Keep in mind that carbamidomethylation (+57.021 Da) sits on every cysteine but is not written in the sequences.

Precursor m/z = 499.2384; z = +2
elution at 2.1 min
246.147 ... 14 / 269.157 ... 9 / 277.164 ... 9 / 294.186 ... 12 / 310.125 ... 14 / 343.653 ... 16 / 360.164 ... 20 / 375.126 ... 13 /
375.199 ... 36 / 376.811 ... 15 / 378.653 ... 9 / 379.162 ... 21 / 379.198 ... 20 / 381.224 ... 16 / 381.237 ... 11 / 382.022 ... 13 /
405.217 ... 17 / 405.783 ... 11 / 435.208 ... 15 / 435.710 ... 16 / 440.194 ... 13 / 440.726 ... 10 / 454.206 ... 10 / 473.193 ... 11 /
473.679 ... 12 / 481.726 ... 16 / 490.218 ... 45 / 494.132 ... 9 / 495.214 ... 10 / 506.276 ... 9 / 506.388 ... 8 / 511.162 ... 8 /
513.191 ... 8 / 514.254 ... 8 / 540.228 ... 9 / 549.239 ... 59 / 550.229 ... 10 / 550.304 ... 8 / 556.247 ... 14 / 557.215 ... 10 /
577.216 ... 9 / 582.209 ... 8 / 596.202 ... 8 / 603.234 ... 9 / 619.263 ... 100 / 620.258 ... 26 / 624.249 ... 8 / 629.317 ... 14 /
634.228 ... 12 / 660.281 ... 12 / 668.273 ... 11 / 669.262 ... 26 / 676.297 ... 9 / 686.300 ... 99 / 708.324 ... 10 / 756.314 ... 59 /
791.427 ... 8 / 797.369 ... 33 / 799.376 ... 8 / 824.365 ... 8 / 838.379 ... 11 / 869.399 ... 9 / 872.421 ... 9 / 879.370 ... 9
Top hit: GALHEDEAR
Certainty: probable
Precursor error: -0.2 ppm
Matched intensity: 29%
Neutral mass: 996.462 Da
Order taken from the database: G1-A2, E7-R9
Matched peaks: 375.199 [y3], 490.218 [y4], 619.263 [y5], 756.314 [y6], 869.399 [y7], 435.208 [y7^2+], 379.198 [b4], 473.193 [y4-NH3], 495.214 [internal LHED], 435.710 [y7^2+ iso1]

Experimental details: The study asks how antifreeze protein III (AFP III) protects cynomolgus macaque sperm during cryopreservation. Sperm proteomes of three groups were compared: fresh sperm, sperm frozen-thawed without AFP III, and sperm frozen-thawed with 0.1 µg/ml AFP III. Recorded for this sample: organism: Macaca fascicularis; material: sperm. The proteins underwent trypsin digestion. Tandem mass spectra were obtained on timsTOF Pro.